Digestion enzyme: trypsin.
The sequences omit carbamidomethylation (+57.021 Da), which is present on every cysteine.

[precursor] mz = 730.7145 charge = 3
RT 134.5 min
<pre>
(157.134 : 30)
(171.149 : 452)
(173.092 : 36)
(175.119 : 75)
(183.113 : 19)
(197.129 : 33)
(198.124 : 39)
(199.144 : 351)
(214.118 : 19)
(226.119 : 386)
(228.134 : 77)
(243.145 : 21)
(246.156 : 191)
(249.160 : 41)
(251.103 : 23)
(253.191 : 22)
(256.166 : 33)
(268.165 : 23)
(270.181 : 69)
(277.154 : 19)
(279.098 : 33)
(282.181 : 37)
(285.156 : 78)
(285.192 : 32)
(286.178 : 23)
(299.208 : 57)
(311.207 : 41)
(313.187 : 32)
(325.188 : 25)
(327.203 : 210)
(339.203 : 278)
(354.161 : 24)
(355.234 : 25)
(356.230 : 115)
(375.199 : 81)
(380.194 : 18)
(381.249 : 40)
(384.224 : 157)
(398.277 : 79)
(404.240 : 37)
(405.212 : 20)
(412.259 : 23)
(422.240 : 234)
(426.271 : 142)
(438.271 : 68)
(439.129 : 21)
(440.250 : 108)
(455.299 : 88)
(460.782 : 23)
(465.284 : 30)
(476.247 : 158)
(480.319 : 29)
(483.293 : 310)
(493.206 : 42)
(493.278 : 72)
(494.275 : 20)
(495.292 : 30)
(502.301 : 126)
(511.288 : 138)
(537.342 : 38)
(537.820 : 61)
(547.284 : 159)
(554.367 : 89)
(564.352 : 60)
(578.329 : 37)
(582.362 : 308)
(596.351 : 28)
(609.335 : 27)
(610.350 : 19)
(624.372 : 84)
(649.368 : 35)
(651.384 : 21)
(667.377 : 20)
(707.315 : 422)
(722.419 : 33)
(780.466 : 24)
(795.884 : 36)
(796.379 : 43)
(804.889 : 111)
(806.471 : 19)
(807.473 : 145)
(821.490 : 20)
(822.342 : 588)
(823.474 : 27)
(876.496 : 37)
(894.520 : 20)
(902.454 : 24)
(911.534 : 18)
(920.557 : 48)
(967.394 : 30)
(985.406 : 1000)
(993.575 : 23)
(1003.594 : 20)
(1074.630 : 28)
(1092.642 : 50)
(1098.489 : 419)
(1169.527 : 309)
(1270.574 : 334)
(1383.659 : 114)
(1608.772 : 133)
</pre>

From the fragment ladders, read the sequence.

Since the precursor at m/z 730.7145 has charge 3+, its neutral mass is 2189.122 Da.

Start at 19.018 (water plus a proton) and follow the y series from the C-terminus:
y1 175.119: +156.101 = R
y2 246.156: +71.037 = A
y3 375.199: +129.043 = E
y4 476.247: +101.048 = T
y5 547.284: +71.037 = A
y6 707.315: +160.031 = C(+57.02)
y7 822.342: +115.027 = D
y8 985.406: +163.064 = Y
y9 1098.489: +113.083 = L/I
y10 1169.527: +71.038 = A
y11 1270.574: +101.047 = T
y12 1383.659: +113.085 = L/I
y14 1608.772: +225.113 = a gap that could be P + Q
Subtract the last y ion from the whole peptide (MH+): 581.36 = residues left unassigned

The b series is read from the N-terminus and starts from a proton (1.007):
b2 199.144: +198.137 = perhaps V + V
b3 270.181: +71.037 = A
b4 327.203: +57.022 = G
b5 426.271: +99.068 = V
b6 483.293: +57.022 = G
b7 582.362: +99.069 = V
b9 807.473: +225.111 = a gap that could be P + Q
b10 920.557: +113.084 = L/I
b12 1092.642: +172.085 = a gap that could be A + T

Putting the steps together: [198.137]AGVGV[225.111]LTALYDCATEAR. This is not a full sequence. Mass does not tell L from I, so L stands for either.

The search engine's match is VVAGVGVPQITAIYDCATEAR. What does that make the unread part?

- VV: calculated 198.137, observed 198.137
- PQ: calculated 225.111, observed 225.111
Total: 2189.115 Da calculated, 2189.122 Da from the precursor.

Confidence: near certain
Interpreted peaks:
* 171.149 = a2+
* 173.092 = int. TA
* 175.119 = y1+
* 197.129 = int. VP
* 198.124 = int. PQ-CO
* 199.144 = b2+
* 214.118 = int. GVG
* 226.119 = int. PQ
* 228.134 = int. VAG
* 246.156 = y2+
* 249.160 = int. IY-CO
* 251.103 = int. YD-CO
* 256.166 = int. VGV
* 268.165 = int. ITA-H2O
* 270.181 = b3+
* 277.154 = int. IY
* 279.098 = int. YD
* 285.156 = int. AGVG
* 286.178 = int. ITA
* 299.208 = a4+
* 313.187 = int. GVGV
* 325.188 = int. VPQ
* 327.203 = b4+
* 339.203 = int. PQI
* 354.161 = y6++
* 375.199 = y3+
* 398.277 = a5+
* 426.271 = b5+
* 438.271 = int. VPQI
* 439.129 = int. YDC
* 440.250 = int. PQIT
* 455.299 = a6+
* 465.284 = b6-H2O+
* 476.247 = y4+
* 483.293 = b6+
* 493.206 = y8++
* 511.288 = int. PQITA
* 547.284 = y5+
* 554.367 = a7+
* 564.352 = b7-H2O+
* 582.362 = b7+
* 624.372 = int. PQITAI
* 707.315 = y6+
* 795.884 = y14-H2O++
* 796.379 = y14-NH3++
* 804.889 = y14++
* 807.473 = b9+
* 822.342 = y7+
* 920.557 = b10+
* 967.394 = y8-H2O+
* 985.406 = y8+
* 1003.594 = b11-H2O+
* 1074.630 = b12-H2O+
* 1092.642 = b12+
* 1098.489 = y9+
* 1169.527 = y10+
* 1270.574 = y11+
* 1383.659 = y12+
* 1608.772 = y14+